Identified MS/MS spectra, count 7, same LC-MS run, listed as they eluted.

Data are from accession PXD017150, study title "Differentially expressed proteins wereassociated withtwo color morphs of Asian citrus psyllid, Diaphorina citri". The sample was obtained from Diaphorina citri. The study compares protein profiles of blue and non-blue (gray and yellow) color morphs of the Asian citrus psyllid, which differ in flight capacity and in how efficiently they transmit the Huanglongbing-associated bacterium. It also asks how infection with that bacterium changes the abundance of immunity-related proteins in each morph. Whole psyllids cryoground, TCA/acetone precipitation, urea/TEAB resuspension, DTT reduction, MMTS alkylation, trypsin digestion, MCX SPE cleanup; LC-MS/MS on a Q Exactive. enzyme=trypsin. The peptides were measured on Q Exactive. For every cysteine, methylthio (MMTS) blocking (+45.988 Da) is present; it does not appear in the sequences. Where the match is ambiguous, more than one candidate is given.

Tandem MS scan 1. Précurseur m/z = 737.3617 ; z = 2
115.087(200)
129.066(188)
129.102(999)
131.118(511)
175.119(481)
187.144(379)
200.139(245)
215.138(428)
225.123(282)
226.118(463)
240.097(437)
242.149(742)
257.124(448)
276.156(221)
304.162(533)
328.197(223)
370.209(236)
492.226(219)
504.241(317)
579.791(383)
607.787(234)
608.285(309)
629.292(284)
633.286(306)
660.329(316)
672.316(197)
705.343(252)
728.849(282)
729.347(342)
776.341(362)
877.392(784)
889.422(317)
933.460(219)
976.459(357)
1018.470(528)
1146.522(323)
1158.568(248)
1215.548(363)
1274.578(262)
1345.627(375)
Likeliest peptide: LQQQVGDNVSEEK (99%)
Elemental formula: C60H100N18O25
Monoisotopic mass: 1472.7107 Da
Matched intensity: 39%
Ions assigned: {"y2+": 276.156, "y4+": 492.226, "y6+": 705.343, "y8+": 877.392, "y9+": 976.459, "b2+": 242.149, "b3+": 370.209, "y1-H2O+": 129.102, "y11-NH3+": 1215.548, "y11-H2O++": 607.787, "y11-NH3++": 608.285, "b2-NH3+": 225.123, "p-NH3++": 728.849, "p-NH3++ isotope": 729.347}

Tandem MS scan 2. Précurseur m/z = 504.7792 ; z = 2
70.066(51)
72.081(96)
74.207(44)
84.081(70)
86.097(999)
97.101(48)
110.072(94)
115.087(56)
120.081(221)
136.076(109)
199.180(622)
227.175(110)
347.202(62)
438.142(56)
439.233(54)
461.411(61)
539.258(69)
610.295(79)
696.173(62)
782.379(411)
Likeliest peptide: IITAANSYR (90%)
Elemental formula: C44H73N13O14
Monoisotopic mass: 1007.5400 Da
Matched intensity: 73%
From protein: Isocitrate dehydrogenase [NAD] subunit gamma, mitochondrial-like isoform X1 (LOC103516741, A0A1S4EKI7)
Protein positions: 180-188
Species: Diaphorina citri
Ions assigned: {"y4+": 539.258, "y5+": 610.295, "y7+": 782.379, "b2+": 227.175, "y8-H2O++": 439.233, "a2+": 199.180, "immonium L/I": 86.097, "immonium Y": 136.076}

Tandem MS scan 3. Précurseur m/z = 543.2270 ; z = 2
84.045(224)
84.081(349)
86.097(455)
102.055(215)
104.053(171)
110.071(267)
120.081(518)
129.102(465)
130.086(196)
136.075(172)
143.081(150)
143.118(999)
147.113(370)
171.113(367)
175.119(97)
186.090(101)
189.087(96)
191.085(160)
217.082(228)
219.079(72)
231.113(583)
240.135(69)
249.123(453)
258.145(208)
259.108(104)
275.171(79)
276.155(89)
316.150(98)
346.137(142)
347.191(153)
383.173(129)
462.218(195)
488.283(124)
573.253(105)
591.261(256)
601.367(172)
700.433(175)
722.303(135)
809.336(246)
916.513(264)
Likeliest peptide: EFSMEDAEK (99%)
Elemental formula: C45H68N10O19S
Monoisotopic mass: 1084.4383 Da
Matched intensity: 49%
From protein: Skin secretory protein xP2-like isoform X1 (LOC103514141, A0A1S3D9I6)
Protein positions: 193-201
Species: Diaphorina citri
Ions assigned: {"y1+": 147.113, "y2+": 276.155, "y3+": 347.191, "y4+": 462.218, "y5+": 591.261, "y6+": 722.303, "y7+": 809.336, "y1-H2O+": 129.102, "y1-NH3+": 130.086, "y2-H2O+": 258.145, "y5-H2O+": 573.253, "b2-H2O+": 259.108, "b3-H2O+": 346.137, "a1+": 102.055, "a2+": 249.123, "immonium E-H2O": 84.045, "immonium K-NH3": 84.081, "immonium M": 104.053, "immonium F": 120.081}

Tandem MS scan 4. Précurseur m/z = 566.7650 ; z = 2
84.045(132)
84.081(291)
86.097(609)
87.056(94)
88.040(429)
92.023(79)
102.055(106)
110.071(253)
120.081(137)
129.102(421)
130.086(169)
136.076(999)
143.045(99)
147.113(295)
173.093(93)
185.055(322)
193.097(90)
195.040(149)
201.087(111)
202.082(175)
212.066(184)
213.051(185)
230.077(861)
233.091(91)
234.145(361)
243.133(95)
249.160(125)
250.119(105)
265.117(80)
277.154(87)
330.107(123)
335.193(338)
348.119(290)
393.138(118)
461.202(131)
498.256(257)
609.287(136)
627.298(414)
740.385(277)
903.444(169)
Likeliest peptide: DNYLEYTSK (90%)
Elemental formula: C50H73N11O19
Monoisotopic mass: 1131.5084 Da
Matched intensity: 78%
From protein: LOW QUALITY PROTEIN: apolipophorins-like (LOC103505251, A0A3Q0IJI9)
Protein positions: 2090-2098
Species: Diaphorina citri
Ions assigned: {"y1+": 147.113, "y2+": 234.145, "y3+": 335.193, "y4+": 498.256, "y5+": 627.298, "y6+": 740.385, "y7+": 903.444, "b2+": 230.077, "b3+": 393.138, "y1-H2O+": 129.102, "y1-NH3+": 130.086, "y5-H2O+": 609.287, "b2-H2O+": 212.066, "b2-NH3+": 213.051, "a1+": 88.040, "a2+": 202.082, "internal LE": 243.133, "internal YL-CO": 249.160, "internal YT": 265.117, "internal YL": 277.154, "immonium E-H2O": 84.045, "immonium K-NH3": 84.081, "immonium L/I": 86.097, "immonium N": 87.056, "immonium E": 102.055, "immonium Y": 136.076}

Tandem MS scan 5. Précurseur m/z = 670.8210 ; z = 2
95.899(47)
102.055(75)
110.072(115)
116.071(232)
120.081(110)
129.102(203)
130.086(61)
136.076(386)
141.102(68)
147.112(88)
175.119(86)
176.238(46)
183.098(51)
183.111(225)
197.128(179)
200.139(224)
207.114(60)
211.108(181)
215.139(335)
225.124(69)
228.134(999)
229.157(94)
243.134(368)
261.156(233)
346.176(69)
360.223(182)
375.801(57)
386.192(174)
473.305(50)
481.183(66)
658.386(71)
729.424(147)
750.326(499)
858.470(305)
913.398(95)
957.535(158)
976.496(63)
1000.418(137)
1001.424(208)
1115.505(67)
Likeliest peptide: LNISYPATGCQK (99%)
Elemental formula: C57H93N15O18S2
Monoisotopic mass: 1339.6264 Da
Matched intensity: 43%
From protein: Small ribosomal subunit protein eS6 (LOC113466482, A0A3Q0ISX4)
Protein positions: 3-14
Species: Diaphorina citri
Ions assigned: {"y1+": 147.112, "y4+": 481.183, "y7+": 750.326, "y8+": 913.398, "y9+": 1000.418, "b2+": 228.134, "y1-H2O+": 129.102, "y1-NH3+": 130.086, "b2-NH3+": 211.108, "a2+": 200.139, "immonium Y": 136.076}

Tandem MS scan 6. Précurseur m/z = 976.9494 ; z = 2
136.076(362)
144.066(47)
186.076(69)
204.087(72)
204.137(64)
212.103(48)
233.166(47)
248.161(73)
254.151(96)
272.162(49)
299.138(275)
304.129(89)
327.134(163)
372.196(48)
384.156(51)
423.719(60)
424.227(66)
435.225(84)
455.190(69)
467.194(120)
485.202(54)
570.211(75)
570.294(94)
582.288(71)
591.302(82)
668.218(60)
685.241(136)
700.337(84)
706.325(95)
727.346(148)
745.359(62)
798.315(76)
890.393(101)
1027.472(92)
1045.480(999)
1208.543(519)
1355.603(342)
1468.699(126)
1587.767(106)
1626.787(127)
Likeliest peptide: YYGTLFYPNQDDDITK (99%)
Elemental formula: C90H125N19O30
Monoisotopic mass: 1951.8840 Da
Matched intensity: 76%
From protein: Staphylococcal nuclease domain-containing protein 1-like (LOC103515830, A0A3Q0JB82)
Protein positions: 142-157
Species: Diaphorina citri
Ions assigned: {"y2+": 248.161, "y5+": 591.302, "y6+": 706.325, "y9+": 1045.480, "y10+": 1208.543, "y11+": 1355.603, "y12+": 1468.699, "b2+": 327.134, "b3+": 384.156, "b4+": 485.202, "b6+": 745.359, "y9-H2O+": 1027.472, "b4-H2O+": 467.194, "b6-H2O+": 727.346, "a2+": 299.138, "internal PN": 212.103, "internal GTL-H2O": 254.151, "internal GTL": 272.162, "internal LFY": 424.227, "internal YGTL": 435.225, "internal PNQD": 455.190, "internal PNQDDD": 685.241, "immonium Y": 136.076}

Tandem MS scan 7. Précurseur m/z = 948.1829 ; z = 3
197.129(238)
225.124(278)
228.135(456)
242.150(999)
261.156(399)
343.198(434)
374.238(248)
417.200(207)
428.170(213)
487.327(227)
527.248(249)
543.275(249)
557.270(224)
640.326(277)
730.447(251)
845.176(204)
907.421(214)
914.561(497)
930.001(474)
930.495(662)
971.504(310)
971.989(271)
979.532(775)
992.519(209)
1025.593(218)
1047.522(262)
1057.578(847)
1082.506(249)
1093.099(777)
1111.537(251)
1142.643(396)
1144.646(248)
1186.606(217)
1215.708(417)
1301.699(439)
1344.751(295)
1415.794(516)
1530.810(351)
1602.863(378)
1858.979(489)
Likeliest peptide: LQTSEVAGVVGSLADAEAMVALKDLLNK (99%)
Elemental formula: C123H212N32O42S
Monoisotopic mass: 2841.5158 Da
Matched intensity: 69%
From protein: NADH-ubiquinone oxidoreductase 75 kDa subunit, mitochondrial (LOC103507325, A0A3Q0ITM9)
Protein positions: 77-104
Species: Diaphorina citri
Ions assigned: {"y2+": 261.156, "y3+": 374.238, "y4+": 487.327, "y6+": 730.447, "y8+": 914.561, "y11+": 1215.708, "y12+": 1344.751, "y13+": 1415.794, "y14+": 1530.810, "y18+": 1858.979, "y18++": 930.001, "y19++": 979.532, "y21++": 1057.578, "y22++": 1093.099, "y23++": 1142.643, "b2+": 242.150, "b3+": 343.198, "b2-NH3+": 225.124, "b6-H2O+": 640.326, "internal LN": 228.135, "internal TSEV": 417.200, "y18++ isotope": 930.495}